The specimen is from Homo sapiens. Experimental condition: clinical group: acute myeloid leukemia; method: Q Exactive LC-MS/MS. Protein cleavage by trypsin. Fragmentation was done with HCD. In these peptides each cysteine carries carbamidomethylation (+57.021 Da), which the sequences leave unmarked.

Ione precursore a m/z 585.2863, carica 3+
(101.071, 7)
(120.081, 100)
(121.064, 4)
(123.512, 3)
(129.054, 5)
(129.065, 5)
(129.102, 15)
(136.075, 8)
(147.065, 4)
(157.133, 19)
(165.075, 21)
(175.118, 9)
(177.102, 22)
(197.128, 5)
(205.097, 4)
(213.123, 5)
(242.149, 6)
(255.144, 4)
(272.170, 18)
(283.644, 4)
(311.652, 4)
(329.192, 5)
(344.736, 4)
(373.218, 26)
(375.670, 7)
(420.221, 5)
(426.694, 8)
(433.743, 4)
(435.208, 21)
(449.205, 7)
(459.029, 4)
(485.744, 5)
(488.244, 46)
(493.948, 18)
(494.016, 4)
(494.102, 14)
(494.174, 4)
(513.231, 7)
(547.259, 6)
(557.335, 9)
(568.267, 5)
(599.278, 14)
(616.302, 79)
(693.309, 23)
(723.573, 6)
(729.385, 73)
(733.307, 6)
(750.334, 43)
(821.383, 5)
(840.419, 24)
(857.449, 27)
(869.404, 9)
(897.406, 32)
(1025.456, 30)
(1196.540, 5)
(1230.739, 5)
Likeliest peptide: FRCTQGFQLQDTPR (very high)
Mods: only the fixed ones; Formula: C75H116N24O23S; Calculated mass: 1752.8366 Da; Precursor error: +0.3 ppm; Matched intensity: 73%; Bonds covered: 9 of 13; Protein: Stabilin-1 (STAB1, Q9NY15); Protein positions: 1279-1292; Observed mass: 1752.837 Da; Order not fixed by the main ion series: F1-Q5
Explained peaks:
(101.071, 7) (Q immonium)
(120.081, 100) (F immonium)
(121.064, 4) (none)
(123.512, 3) (none)
(129.054, 5) (none)
(129.065, 5) (none)
(129.102, 15) (none)
(136.075, 8) (none)
(147.065, 4) (none)
(157.133, 19) (none)
(165.075, 21) (none)
(175.118, 9) (y1)
(177.102, 22) (int. GF-CO)
(197.128, 5) (none)
(205.097, 4) (int. GF)
(213.123, 5) (none)
(242.149, 6) (int. QL)
(255.144, 4) (y2-NH3)
(272.170, 18) (y2)
(283.644, 4) (none)
(311.652, 4) (none)
(329.192, 5) (none)
(344.736, 4) (none)
(373.218, 26) (y3)
(375.670, 7) (b6(2+))
(420.221, 5) (y7-H2O(2+))
(426.694, 8) (none)
(433.743, 4) (none)
(435.208, 21) (none)
(449.205, 7) (b7(2+))
(459.029, 4) (none)
(485.744, 5) (none)
(488.244, 46) (y4)
(493.948, 18) (none)
(494.016, 4) (none)
(494.102, 14) (none)
(494.174, 4) (none)
(513.231, 7) (b8(2+))
(547.259, 6) (none)
(557.335, 9) (none)
(568.267, 5) (none)
(599.278, 14) (y5-NH3)
(616.302, 79) (y5)
(693.309, 23) (b5)
(723.573, 6) (none)
(729.385, 73) (y6)
(733.307, 6) (b6-NH3)
(750.334, 43) (b6)
(821.383, 5) (none)
(840.419, 24) (y7-NH3)
(857.449, 27) (y7)
(869.404, 9) (a7)
(897.406, 32) (b7)
(1025.456, 30) (b8)
(1196.540, 5) (none)
(1230.739, 5) (none)